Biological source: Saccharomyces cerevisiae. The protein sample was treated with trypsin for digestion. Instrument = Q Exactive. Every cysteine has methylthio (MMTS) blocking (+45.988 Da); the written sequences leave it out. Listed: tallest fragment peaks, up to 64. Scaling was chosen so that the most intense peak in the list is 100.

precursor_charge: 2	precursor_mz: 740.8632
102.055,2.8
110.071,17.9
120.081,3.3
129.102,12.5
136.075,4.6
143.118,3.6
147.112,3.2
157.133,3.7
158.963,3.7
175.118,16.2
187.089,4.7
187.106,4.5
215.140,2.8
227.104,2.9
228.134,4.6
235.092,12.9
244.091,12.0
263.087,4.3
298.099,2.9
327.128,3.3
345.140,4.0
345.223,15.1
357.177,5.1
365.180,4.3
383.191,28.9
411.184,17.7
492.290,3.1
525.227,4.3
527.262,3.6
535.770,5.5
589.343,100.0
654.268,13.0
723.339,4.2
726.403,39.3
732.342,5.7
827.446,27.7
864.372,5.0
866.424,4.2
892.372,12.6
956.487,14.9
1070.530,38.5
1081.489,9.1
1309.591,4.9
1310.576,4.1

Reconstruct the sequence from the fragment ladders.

The precursor appears at m/z 740.8632 with charge 2+; its neutral mass is 1479.712 Da.

y ions, from the C-terminus, starting at water plus a proton (19.018):
y1 175.118: +156.100 = R
y3 345.223: +170.105 = a mass that would fit A + V, or G + L/I
y4 492.290: +147.067 = F
y5 589.343: +97.053 = P
y6 726.403: +137.060 = H
y7 827.446: +101.043 = T
y8 956.487: +129.041 = E
y9 1070.530: +114.043 = N
Whole peptide (MH+) minus the last y ion: 410.19 = a stretch of undetermined residues

In the b series, reading runs from the N-terminus and begins at a proton (1.007):
b ion 298.099: +297.092 = a stretch of undetermined residues
b ion 411.184: +113.085 = L/I
b ion 525.227: +114.043 = N
b ion 654.268: +129.041 = E
b ion 892.372: +238.104 = a mass that would fit H + T

Partial sequence: [297.092]LNETHPF[170.105]R. Mass does not tell L from I, so L stands for either.

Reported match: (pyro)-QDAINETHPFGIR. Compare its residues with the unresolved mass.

The gap of 297.092 is (pyro)-QDA, calculated 297.096.
The gap of 170.105 is GI, calculated 170.106.
Calculated mass 1479.711 Da; observed 1479.712 Da.

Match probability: 0.99
Peak assignments: Imm-E (102.055); Imm-H (110.071); Imm-F (120.081); y1 (175.118); internal IN (228.134); internal NE (244.091); b3 (298.099); internal NET-H2O (327.128); internal NET (345.140); y3 (345.223); internal INE (357.177); a4 (383.191); b4 (411.184); y4 (492.290); b5 (525.227); y9++ (535.770); y5 (589.343); b6 (654.268); y6 (726.403); p-NH3++ (732.342); y7 (827.446); b8 (892.372); y8 (956.487); y9 (1070.530)